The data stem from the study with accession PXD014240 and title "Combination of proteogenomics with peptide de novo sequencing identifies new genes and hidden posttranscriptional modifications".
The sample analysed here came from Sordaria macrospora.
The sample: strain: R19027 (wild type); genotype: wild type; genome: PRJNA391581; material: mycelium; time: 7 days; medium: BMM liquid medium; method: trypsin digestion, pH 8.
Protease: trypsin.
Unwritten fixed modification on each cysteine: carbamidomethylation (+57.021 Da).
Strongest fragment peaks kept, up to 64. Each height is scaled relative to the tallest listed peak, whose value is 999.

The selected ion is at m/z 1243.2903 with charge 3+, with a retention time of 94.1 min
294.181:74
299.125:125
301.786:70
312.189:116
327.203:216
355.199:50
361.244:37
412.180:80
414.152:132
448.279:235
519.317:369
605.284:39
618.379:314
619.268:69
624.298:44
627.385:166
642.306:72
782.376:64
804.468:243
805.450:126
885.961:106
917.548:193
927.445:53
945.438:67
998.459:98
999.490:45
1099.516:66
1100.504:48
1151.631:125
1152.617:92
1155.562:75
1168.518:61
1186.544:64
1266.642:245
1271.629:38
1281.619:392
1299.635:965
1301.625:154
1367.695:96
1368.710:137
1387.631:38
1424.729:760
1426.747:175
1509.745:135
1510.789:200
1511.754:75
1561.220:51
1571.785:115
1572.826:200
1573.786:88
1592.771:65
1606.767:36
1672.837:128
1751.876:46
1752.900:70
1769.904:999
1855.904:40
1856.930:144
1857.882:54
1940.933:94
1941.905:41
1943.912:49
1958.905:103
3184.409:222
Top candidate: SGPIYSGAAGHTSLPITSSSSPTFGTDSFLWVASLTK
Probability: 99%
Not ruled out: -
Monoisotopic mass: 3726.8417 Da | Error: +2.0 ppm | Intensity explained: 66% | Cleavages seen: 20 of 36 | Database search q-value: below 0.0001 | Stretches of unproven order: S1-I4, Y5-S6, G7-H11, P15-I16, T17-S20, T26-D27, S28-F29, L35-K37
Identified fragments:
1769.90: y16
1299.64: b14
1424.73: y13
1281.62: b14-H2O
519.32: y5
618.38: y6
804.47: y7
448.28: y4
327.20: a4
917.55: y8
1856.93: y17
1509.75: b16
1672.84: y15
1151.63: y10
312.19: internal PIT
1571.79: y14
998.46: b11
1367.70: y12
1940.93: b21-H2O
294.18: internal PIT-H2O
1752.90: y16-NH3
619.27: internal PTFGTD
1099.52: b12
1186.54: b13
1168.52: b13-H2O
927.45: b20-H2O++
355.20: b4
1751.88: y16-H2O
605.28: b6
1271.63: a14
361.24: y3